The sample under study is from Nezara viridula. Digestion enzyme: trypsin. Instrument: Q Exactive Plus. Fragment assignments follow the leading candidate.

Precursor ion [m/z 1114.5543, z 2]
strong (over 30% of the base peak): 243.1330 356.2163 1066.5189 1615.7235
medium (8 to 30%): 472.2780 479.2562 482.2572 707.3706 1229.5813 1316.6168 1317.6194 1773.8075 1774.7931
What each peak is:
y14 1615.7235
b3 356.2163
b2 243.1330
y9 1066.5189
y11 isotope 1317.6194
y16 1773.8075
y10 1229.5813
y6 707.3706
y4 479.2562
y11 1316.6168
Candidates: {"IELVGTPAMSYPFDLDGFQK": 0.90}
Mods: none | Elemental formula: C103H154N22O31S | Monoisotopic mass: 2227.0871 Da | Error: +3.1 ppm | Explained intensity: 87% | Backbone bonds with an ion: 9 of 19 | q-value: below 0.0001 | Organism: Nezara viridula | Measured neutral mass: 2227.094 Da | Stretches of unproven order: I1-E2, G5-T6, P7-M9, P12-D14, L15-D16, G17-K20